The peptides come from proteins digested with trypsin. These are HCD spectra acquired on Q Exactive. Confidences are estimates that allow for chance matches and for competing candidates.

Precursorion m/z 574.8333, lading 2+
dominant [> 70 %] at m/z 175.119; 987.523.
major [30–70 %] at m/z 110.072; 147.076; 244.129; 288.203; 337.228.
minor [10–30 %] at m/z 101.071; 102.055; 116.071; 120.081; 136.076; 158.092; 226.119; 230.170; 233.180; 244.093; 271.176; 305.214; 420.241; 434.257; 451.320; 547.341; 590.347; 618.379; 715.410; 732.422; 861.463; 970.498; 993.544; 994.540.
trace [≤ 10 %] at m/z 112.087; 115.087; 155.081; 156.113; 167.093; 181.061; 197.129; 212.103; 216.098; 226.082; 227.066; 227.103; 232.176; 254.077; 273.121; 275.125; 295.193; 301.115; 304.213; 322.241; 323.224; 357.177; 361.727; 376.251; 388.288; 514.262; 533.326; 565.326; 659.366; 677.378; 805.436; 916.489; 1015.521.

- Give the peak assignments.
  102.055 is imm E; 112.087 is imm R-17; 158.092 is y1-17; 175.119 is y1; 271.176 is y2-17; 288.203 is y2; 305.214 is whole tag; 357.177 is int NEI; 434.257 is b1; 514.262 is y4-17; 547.341 is b2; 618.379 is b3; 715.410 is y6; 732.422 is b4; 861.463 is b5

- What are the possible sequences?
  [+304.2071]-ELANEIR
Posterior probability: 0.85
Runners-up: [+304.2071]-ELANELR (0.10)
These differ only by I and L, which have the same mass.

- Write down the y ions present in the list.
  y1, y2 and y6.

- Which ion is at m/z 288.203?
  Ion y2 is the peak at m/z 288.203: the last 2 residues (IR), charge 1+.